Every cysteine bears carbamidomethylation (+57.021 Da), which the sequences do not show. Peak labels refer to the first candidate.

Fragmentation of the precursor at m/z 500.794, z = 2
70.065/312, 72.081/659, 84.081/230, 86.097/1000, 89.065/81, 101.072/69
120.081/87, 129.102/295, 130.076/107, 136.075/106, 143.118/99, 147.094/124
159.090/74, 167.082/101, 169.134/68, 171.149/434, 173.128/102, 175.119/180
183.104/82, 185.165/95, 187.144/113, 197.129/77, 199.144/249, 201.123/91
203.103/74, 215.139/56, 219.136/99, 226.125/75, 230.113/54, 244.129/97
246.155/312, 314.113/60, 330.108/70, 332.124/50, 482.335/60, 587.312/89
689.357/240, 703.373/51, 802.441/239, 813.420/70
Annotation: 86.097 imm(L/I), 72.081 imm(V), 171.149 a(2), 246.155 y(2), 199.144 b(2), 689.357 y(6), 802.441 y(7), 175.119 y(1), 187.144 internal IT-CO, 197.129 internal IT-H2O, 101.072 imm(Q), 215.139 internal IT, 230.113 internal TQ
Potential peptides:
1) VVITQVDAR (near certain, 98%)
Calculated monoisotopic mass: 999.5713 Da
Explained intensity: 56%
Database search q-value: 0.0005
From protein: Rubredoxin-like domain-containing protein (LOC112287366, A0A2K1JZ67)
Residues: 109-117
Neutral mass: 999.573 Da
Residues the ladder does not order: T4-D7

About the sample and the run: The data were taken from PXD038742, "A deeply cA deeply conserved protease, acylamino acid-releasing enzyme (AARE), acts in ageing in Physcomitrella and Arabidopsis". The sample: organism: Physcomitrella patens. The digest was prepared with trypsin. These spectra were measured on Q Exactive.